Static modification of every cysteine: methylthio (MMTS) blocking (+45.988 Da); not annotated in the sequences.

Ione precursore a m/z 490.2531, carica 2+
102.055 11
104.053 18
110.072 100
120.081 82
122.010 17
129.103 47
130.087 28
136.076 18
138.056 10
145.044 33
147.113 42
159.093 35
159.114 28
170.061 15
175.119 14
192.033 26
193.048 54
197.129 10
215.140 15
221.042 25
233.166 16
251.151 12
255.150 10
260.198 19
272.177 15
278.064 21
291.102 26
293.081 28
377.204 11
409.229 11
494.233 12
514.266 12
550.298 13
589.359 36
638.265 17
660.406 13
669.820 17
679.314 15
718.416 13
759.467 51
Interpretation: CAGLVTELK, probability 99%
Modifications: only the fixed ones
Molecular formula: C41H74N10O13S2
Monoisotopic mass: 978.4878 Da
Share of listed intensity explained: 35%
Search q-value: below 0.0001
Protein: Small ribosomal subunit protein mS37 (MRP10, O75012)
Taxon: Saccharomyces cerevisiae
Neutral mass: 978.492 Da
Stretches of unproven order: C1-A2, V5-E7
Matched peaks: Imm-E = 102.055 | a1 = 122.010 | y1-H2O = 129.103 | y1-NH3 = 130.087 | y1 = 147.113 | a2 = 193.048 | b2 = 221.042 | y2 = 260.198 | b3 = 278.064 | y5 = 589.359 | y7 = 759.467

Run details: The sample is from Saccharomyces cerevisiae. Recorded for this sample: material: mitochondria; method: Orbitrap Exploris 480, DDA positive mode. The sample was digested using trypsin.